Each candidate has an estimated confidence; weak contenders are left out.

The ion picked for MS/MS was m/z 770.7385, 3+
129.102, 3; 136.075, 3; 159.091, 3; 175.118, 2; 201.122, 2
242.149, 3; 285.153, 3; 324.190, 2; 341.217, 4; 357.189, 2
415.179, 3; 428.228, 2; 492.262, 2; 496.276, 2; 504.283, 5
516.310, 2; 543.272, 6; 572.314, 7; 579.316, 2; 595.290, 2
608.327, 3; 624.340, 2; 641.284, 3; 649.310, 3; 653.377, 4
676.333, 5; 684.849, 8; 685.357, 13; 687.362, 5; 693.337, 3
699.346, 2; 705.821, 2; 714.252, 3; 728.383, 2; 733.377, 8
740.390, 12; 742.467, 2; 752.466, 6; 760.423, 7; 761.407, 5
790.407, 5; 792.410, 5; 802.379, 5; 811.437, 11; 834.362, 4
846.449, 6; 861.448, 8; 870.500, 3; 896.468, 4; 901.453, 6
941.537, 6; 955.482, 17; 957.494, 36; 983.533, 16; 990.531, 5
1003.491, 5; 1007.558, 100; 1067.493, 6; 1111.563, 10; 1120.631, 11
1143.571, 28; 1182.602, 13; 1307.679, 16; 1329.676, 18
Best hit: GEVGQALSLM(+15.99)STIPVASHGQLAK (high)
Molecular formula: C99H168N28O33S
Calculated mass: 2309.2049 Da
Mass error: -4.9 ppm
Share of listed intensity explained: 30%
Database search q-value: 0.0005
From protein: RNA polymerase II-associated protein 3 (PPAR00522_LOCUS19014, A0A7S0VJ50)
Neutral mass: 2309.194 Da
Peak identities: 516.310 [y5]; 653.377 [y6]; 811.437 [y8]; 1007.558 [y10]; 504.283 [y10^2]; 1120.631 [y11]; 728.383 [y14^2]; 129.102 [y1-H2O]; 201.122 [y2-NH3]; 990.531 [y10-NH3]; 285.153 [internal VGQ]

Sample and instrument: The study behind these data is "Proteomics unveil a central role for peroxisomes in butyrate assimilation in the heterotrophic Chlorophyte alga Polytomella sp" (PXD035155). The specimen is from Polytomella sp. SAG 198.80. Total cell proteins stacked in 12% SDS-PAGE, in-gel trypsin digestion; nanoLC-MS/MS on Ultimate 3000 RSLCnano with C18 column (80 min gradient) and Q Exactive HF; label-free MS1 quantification. Sample details: strain: SAG 198.80; material: cells; medium: HAP medium with acetate (1 gC/L); time: exponential growth phase. Peptides were generated by digestion with trypsin. The instrument used was Q Exactive HF.